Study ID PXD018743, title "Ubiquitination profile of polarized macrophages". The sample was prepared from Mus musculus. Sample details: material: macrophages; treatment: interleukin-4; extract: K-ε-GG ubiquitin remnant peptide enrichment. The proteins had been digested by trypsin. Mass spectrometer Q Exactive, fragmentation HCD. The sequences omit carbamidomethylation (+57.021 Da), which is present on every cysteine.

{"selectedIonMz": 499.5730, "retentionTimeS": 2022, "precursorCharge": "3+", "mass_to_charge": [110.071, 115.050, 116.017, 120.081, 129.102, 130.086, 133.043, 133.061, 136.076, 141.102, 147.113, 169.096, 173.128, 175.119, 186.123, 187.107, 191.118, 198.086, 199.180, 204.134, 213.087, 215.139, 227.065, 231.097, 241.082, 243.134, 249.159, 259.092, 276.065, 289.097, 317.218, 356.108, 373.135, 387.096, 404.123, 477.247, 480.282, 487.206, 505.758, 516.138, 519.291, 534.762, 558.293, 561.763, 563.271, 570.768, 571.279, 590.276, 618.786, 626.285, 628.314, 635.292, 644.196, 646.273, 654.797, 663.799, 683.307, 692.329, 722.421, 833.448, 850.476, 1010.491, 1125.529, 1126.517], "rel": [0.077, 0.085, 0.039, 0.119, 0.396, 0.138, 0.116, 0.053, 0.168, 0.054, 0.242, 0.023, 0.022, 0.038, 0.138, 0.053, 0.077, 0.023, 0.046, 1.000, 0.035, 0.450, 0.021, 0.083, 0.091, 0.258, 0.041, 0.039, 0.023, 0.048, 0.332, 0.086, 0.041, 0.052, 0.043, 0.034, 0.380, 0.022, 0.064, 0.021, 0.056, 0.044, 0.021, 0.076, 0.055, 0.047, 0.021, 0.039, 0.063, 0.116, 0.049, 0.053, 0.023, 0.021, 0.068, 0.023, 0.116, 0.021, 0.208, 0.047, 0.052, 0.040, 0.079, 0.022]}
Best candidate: IEEDCQK[GG]YLGK 0.99
Modifications: a diglycine remnant of ubiquitin on K7
Calculated mass: 1495.6977 Da
Error: -0.3 ppm
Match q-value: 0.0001
Source protein: Myeloid differentiation primary response protein MyD88 (Myd88, P22366)
Location: 109-119
Species: Mus musculus
Neutral mass: 1495.697 Da
Ion assignments: 129.10 -> y1-18 | 130.09 -> y1-17 | 133.04 -> immonium C(cam) | 136.08 -> immonium Y | 147.11 -> y1 | 186.12 -> y2-18 | 187.11 -> y2-17 | 204.13 -> y2 | 215.14 -> a2 | 231.10 -> internal EE-28 | 241.08 -> internal EE-18 | 243.13 -> b2 | 259.09 -> internal EE | 276.07 -> internal DC | 289.10 -> internal CQ | 317.22 -> y3 | 404.12 -> internal DCQ | 480.28 -> y4 | 487.21 -> b4 | 505.76 -> y7(2+) | 519.29 -> internal K[GG]YL | 563.27 -> y8(2+) | 618.79 -> y9-18(2+) | 683.31 -> y10-18(2+) | 722.42 -> y5 | 833.45 -> y6-17 | 850.48 -> y6 | 1125.53 -> y8